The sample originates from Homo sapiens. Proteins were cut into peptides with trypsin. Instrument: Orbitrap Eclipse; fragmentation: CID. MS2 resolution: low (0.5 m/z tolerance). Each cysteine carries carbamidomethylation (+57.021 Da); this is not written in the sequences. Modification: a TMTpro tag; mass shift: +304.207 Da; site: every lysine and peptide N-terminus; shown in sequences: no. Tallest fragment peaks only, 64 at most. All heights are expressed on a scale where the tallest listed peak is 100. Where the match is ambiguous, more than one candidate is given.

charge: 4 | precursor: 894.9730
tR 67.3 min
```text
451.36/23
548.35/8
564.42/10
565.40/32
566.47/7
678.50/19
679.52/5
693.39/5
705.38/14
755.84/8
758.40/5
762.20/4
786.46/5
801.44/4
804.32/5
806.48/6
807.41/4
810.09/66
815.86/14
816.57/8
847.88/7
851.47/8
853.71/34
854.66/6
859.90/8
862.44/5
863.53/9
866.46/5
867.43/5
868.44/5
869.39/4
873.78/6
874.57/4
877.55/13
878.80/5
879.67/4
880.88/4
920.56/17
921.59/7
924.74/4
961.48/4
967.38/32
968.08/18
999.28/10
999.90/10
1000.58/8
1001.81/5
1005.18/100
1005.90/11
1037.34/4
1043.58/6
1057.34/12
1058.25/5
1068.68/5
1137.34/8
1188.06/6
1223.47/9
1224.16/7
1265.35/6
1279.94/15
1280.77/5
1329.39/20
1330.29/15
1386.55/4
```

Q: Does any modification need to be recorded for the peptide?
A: No, none.

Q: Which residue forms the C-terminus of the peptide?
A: Lysine, written K.

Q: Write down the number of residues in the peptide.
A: It has 24 residues.

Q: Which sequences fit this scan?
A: EKDGETSGSQEDQLCTALVNQLNK
Assignment confidence: 99%

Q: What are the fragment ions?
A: y1 = 451.36 | y2 = 565.40 | y3 = 678.50 | y4 = 806.48 | y5 = 920.56 | y12++ = 853.71 | b2 = 866.46 | b13++ = 1000.58 | b14++ = 1057.34 | b15++ = 1137.34 | b17++ = 1223.47 | b18++ = 1279.94 | b19++ = 1329.39 | y2-NH3 = 548.35 | y2 isotope = 566.47 | y3 isotope = 679.52 | y4 isotope = 807.41 | y5 isotope = 921.59

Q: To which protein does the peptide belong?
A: E3 ubiquitin-protein ligase UBR4 (UBR4, Q5T4S7), residues 3378 to 3401.

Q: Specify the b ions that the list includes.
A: b2, b13, b14, b15, b17, b18 and b19.